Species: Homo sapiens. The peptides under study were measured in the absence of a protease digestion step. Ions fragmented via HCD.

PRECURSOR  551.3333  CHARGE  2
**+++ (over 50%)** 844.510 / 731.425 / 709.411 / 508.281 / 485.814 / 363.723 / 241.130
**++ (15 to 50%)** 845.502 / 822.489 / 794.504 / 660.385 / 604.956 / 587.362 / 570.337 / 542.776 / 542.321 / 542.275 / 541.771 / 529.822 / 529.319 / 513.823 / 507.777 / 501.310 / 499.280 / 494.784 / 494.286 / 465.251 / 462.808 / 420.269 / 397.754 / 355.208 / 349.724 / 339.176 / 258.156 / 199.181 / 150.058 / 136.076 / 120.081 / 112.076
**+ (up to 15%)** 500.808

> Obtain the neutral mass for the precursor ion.
The m/z less the proton mass (1.00728), all multiplied by 2, is 1100.652 Da.

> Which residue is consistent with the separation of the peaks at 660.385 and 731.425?
The gap is 71.040, which matches alanine (A), residue mass 71.037.

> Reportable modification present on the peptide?
No.

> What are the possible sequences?
1) TRLAQRLIM (very strong)

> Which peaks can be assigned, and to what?
150.058 → y1
660.385 → y5
731.425 → y6
844.510 → y7
500.808 → y8(2+)
258.156 → b2
570.337 → b5
363.723 → b6(2+)
420.269 → b7(2+)
241.130 → b2-NH3
709.411 → b6-NH3
355.208 → b6-NH3(2+)
822.489 → b7-NH3
542.321 → p-H2O(2+)
501.310 → y8(2+) isotope